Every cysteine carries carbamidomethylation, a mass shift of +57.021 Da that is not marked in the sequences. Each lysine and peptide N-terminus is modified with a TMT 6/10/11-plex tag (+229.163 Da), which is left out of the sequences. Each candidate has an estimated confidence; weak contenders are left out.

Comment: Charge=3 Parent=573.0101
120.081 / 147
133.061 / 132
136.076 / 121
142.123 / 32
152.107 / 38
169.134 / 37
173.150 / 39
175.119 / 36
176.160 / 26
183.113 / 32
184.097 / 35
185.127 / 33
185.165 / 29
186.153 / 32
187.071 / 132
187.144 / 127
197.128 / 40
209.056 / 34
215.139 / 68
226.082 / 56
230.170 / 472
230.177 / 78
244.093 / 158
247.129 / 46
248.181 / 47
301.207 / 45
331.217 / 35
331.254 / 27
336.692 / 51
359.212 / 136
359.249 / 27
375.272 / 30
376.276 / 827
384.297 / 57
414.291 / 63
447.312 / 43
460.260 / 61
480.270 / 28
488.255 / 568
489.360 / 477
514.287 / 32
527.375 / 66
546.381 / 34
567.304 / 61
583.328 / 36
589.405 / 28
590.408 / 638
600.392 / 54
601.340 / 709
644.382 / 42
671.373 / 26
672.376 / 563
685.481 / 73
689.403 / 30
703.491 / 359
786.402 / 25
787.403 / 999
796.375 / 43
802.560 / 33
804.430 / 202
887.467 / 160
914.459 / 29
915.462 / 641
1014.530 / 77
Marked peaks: y1 (376.28), y2 (489.36), y3 (590.41), y4 (703.49), y5 (802.56), b1 (359.21), b2 (488.26), b3 (601.34), b4 (672.38), b5 (787.40), b6 (915.46), b7 (1014.53), y1-NH3 (359.25), y4-H2O (685.48), b3-H2O (583.33), a1 (331.22), a2 (460.26), a4 (644.38), a6 (887.47), internal LA (185.13), internal AD (187.07), internal LT-CO (187.14), internal LT-H2O (197.13), internal LT (215.14), internal DQ (244.09), cleaved tag (230.17)
Peptide matches:
1. EELADQVLTLK	99%
Mods: only the fixed ones | Molecular formula: C71[13C]8H135N15[15N]2O24 | Precursor error: +0.6 ppm | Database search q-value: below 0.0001 | Source protein: E3 ubiquitin-protein ligase BRE1A (RNF20, Q5VTR2) | Residues: 782-792 | Observed mass: 1716.008 Da | Stretches of unproven order: none

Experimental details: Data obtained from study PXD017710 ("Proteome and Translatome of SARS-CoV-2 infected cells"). organism=Homo sapiens. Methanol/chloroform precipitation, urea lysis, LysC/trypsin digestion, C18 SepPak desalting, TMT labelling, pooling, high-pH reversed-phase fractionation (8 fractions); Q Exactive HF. Experimental condition: run type: fraction series; material: cells; fraction: 4. The protease used was trypsin. The mass spectrometer used was Q Exactive HF, with HCD as the fragmentation method.